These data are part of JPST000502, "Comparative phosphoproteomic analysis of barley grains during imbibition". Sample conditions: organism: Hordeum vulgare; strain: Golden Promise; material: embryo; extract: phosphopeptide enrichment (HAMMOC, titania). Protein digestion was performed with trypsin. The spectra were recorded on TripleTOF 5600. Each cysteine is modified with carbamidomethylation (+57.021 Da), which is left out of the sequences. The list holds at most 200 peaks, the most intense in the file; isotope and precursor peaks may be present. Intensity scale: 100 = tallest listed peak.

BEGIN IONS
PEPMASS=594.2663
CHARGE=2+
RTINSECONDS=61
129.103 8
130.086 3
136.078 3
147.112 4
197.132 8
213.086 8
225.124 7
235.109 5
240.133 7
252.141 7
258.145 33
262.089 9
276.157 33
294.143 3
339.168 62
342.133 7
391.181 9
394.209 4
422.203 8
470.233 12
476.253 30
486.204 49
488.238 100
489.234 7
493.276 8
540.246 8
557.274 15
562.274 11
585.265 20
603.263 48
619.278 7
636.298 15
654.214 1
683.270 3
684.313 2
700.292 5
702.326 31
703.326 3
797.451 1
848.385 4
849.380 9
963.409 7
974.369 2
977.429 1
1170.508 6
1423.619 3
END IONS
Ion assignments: [(129.103, "y1-18"), (130.086, "y1-17"), (147.112, "y1"), (197.132, "a2"), (213.086, "internal DP"), (225.124, "b2"), (258.145, "y2-18"), (276.157, "y2"), (339.168, "b3"), (342.133, "internal PDE"), (391.181, "y3"), (422.203, "b4-64"), (470.233, "y4-18"), (486.204, "b4"), (488.238, "y4"), (557.274, "a5"), (585.265, "b5"), (603.263, "y5"), (636.298, "b6-64"), (683.270, "b6-17"), (684.313, "y6-18"), (700.292, "b6"), (702.326, "y6"), (703.326, "y6 M+1"), (848.385, "b8-64"), (849.380, "y7"), (963.409, "y8"), (977.429, "b9-64")]
Best match: (-17.03)-QLNM(+15.99)VDPDEK - 99%
Modifications: cyclisation to pyroglutamate on the N-terminus and oxidation on M4
Molecular formula: C49H78N12O20S
Theoretical neutral mass: 1186.5176 Da
Intensity explained: 81%
Bonds covered: 8 of 9
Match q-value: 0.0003
Stretches of unproven order: Q1-L2